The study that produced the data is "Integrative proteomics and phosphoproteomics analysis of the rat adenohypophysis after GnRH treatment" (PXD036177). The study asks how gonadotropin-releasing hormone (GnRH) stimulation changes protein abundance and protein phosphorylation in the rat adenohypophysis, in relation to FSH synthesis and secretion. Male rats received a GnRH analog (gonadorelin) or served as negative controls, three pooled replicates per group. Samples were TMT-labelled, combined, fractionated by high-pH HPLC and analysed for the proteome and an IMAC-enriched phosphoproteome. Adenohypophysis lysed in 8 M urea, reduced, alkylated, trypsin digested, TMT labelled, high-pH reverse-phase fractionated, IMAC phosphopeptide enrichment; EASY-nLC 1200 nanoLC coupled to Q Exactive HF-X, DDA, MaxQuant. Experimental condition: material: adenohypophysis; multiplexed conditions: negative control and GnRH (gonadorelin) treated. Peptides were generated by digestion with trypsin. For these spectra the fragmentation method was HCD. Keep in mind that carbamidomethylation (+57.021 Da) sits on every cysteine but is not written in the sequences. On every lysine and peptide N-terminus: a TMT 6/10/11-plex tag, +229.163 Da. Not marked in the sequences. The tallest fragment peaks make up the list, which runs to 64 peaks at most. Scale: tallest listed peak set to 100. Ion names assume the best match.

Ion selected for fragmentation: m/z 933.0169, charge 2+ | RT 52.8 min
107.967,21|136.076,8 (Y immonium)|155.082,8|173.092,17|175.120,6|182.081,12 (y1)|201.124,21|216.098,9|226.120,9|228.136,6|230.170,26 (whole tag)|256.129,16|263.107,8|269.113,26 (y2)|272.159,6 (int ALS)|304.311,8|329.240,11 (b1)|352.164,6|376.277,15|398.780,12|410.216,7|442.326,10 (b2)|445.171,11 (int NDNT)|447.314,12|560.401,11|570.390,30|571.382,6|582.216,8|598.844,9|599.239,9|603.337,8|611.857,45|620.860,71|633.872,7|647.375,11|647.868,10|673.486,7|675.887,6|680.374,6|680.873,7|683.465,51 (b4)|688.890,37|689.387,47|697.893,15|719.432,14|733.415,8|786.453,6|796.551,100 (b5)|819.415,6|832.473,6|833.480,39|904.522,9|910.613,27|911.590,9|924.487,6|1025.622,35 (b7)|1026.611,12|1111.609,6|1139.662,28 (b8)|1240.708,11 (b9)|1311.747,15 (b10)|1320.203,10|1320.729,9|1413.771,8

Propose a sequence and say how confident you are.
- VLQLINDNTATALSY 99%

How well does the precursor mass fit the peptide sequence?
m/z calculated: 933.0145. Resulting error: +2.6 ppm.